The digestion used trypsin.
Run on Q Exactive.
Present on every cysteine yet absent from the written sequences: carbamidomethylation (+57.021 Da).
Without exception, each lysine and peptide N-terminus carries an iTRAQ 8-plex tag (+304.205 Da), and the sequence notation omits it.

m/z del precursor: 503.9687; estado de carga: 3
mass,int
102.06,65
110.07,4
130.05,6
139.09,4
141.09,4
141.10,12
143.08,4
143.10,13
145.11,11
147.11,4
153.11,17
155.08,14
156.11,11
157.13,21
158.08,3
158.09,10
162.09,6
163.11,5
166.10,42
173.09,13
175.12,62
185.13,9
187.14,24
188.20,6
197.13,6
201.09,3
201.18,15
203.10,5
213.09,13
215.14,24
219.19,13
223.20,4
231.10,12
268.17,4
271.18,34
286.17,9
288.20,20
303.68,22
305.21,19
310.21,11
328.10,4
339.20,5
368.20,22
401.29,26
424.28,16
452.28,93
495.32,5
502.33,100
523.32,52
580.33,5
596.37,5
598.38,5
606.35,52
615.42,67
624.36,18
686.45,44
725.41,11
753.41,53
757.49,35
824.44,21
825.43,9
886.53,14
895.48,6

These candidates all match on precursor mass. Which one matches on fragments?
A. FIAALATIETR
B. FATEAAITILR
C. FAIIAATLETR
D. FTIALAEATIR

B, which is FATEAAITILR. Compare the matched b and y ions: 2 for A, 14 for B, 3 for C and 3 for D.

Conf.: near certain
Annotation:
- 175.12: y1 +R
- 288.20: y2 +L
- 401.29: y3 +I
- 502.33: y4 +T
- 615.42: y5 +I
- 686.45: y6 +A
- 757.49: y7 +A
- 886.53: y8 +E
- 452.28: b1 +F
- 523.32: b2 +A
- 624.36: b3 +T
- 753.41: b4 +E
- 824.44: b5 +A
- 895.48: b6 +A
- 158.09: y1-NH3
- 271.18: y2-NH3
- 598.38: y5-NH3
- 606.35: b3-H2O
- 424.28: a1
- 495.32: a2
- 596.37: a3
- 143.08: internal AA
- 155.08: internal AT-H2O
- 157.13: internal AI-CO
- 173.09: internal AT
- 185.13: internal AI
- 187.14: internal IT-CO
- 197.13: internal IT-H2O
- 201.09: internal EA
- 203.10: internal TE-CO
- 213.09: internal TE-H2O
- 215.14: internal IT
- 231.10: internal TE
- 268.17: internal AIT-H2O
- 286.17: internal AIT
- 102.06: imm. E
- 305.21: cleaved tag